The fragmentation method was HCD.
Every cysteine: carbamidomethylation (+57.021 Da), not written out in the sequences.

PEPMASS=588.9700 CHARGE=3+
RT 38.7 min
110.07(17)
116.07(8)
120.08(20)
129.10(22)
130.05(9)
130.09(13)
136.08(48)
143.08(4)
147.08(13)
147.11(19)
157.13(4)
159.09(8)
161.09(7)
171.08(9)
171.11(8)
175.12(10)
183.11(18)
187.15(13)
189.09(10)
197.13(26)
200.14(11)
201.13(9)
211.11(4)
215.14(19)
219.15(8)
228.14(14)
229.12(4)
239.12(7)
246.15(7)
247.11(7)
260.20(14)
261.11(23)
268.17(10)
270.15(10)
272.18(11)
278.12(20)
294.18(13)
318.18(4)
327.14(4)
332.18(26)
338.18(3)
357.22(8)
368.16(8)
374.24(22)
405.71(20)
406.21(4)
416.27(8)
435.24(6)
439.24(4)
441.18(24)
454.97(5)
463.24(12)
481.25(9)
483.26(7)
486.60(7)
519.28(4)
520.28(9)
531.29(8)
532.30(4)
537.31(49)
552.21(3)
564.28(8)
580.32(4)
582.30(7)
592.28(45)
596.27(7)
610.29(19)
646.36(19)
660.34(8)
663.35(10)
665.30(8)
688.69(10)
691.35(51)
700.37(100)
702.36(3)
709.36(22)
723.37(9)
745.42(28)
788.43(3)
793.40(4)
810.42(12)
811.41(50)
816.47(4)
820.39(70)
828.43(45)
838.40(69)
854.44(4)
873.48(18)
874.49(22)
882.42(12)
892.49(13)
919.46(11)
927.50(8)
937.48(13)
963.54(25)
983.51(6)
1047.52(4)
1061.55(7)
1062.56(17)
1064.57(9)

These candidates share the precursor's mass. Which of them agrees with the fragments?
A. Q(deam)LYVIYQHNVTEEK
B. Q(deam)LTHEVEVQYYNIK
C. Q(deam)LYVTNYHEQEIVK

Option B.

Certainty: almost certain, 99%
Matched peaks: imm(H) (110.07); y1-H2O (129.10); y1-NH3 (130.09); imm(Y) (136.08); y1 (147.11); int. VQ-CO (200.14); int. EV-CO (201.13); int. EV-H2O (211.11); a2 (215.14); int. VQ (228.14); int. EV (229.12); int. TH (239.12); y2 (260.20); int. YN (278.12); int. YY (327.14); y3-NH3 (357.22); int. THE (368.16); y3 (374.24); y6-NH3^2+ (406.21); int. YYN (441.18); b4-H2O (463.24); b4 (481.25); y4-NH3 (520.28); y4 (537.31); b5-H2O (592.28); b5 (610.29); b6-H2O (691.35); y5 (700.37); y11-H2O^2+ (702.36); b6 (709.36); y6-NH3 (811.41); b7-H2O (820.39); y6 (828.43); b7 (838.40); b8-H2O (919.46); y7 (927.50); b8 (937.48); b9-H2O (1047.52)